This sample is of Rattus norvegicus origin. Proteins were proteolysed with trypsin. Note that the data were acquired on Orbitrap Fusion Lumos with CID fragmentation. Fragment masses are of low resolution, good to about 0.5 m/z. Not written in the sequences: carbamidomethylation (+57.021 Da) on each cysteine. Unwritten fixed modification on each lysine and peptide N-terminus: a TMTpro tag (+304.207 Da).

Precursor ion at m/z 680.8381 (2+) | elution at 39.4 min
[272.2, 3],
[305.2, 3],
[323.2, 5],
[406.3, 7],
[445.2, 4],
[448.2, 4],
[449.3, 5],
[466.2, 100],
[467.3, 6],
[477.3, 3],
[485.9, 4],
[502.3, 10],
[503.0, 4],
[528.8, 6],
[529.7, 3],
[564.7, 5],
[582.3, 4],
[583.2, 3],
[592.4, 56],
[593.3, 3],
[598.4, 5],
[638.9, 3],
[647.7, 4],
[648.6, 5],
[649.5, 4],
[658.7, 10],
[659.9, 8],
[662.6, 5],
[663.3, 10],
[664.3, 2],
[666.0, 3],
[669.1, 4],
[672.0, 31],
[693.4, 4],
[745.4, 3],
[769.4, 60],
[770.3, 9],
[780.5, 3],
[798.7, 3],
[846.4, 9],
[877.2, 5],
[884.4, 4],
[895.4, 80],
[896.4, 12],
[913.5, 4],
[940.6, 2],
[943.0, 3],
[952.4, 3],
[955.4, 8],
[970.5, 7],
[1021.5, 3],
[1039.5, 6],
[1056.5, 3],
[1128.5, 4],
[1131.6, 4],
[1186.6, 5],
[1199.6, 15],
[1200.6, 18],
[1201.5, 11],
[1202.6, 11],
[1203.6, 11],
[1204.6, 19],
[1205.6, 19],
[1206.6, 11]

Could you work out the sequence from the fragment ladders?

The 2+ precursor at m/z 680.8381 corresponds to a neutral mass of 1359.662 Da.

Stepping through the y ions from the C-terminus, beginning from water plus a proton (19.018):
y? 466.2: +447.2 = an unassigned stretch
y? 769.4: +303.2 = maybe F + R, or M(+15.99) + R; order not shown
y? 884.4: +115.0 = D
y? 955.4: +71.0 = A
Delta (MH+ - last y): 405.3 = T with the terminal +304.21

b series, read from the N-terminus, beginning at a proton (1.007):
b1 406.3: +405.3 = T with the terminal +304.21
b2 477.3: +71.0 = A
b3 592.4: +115.1 = D
b4 693.4: +101.0 = T
b5 780.5: +87.1 = S
b6 895.4: +114.9 = D
b7 952.4: +57.0 = G
b8 1039.5: +87.1 = S
b9 1186.6: +147.1 = F
What remains between the final b ion and the whole peptide (MH+, less water)? 156.1 = R

Answer: the peptide is TADTSDGSFR, with calculated mass 1359.659 Da.

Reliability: very strong
Interpreted peaks: 466.2 [y(4)]; 769.4 [y(7)]; 884.4 [y(8)]; 955.4 [y(9)]; 406.3 [b(1)]; 477.3 [b(2)]; 592.4 [b(3)]; 693.4 [b(4)]; 780.5 [b(5)]; 895.4 [b(6)]; 952.4 [b(7)]; 1039.5 [b(8)]; 1186.6 [b(9)]; 305.2 [y(2)-NH3]; 1021.5 [b(8)-H2O]; 672.0 [precursor-H2O²⁺]; 467.3 [y(4) 13C]; 593.3 [b(3) 13C]; 770.3 [y(7) 13C]; 896.4 [b(6) 13C]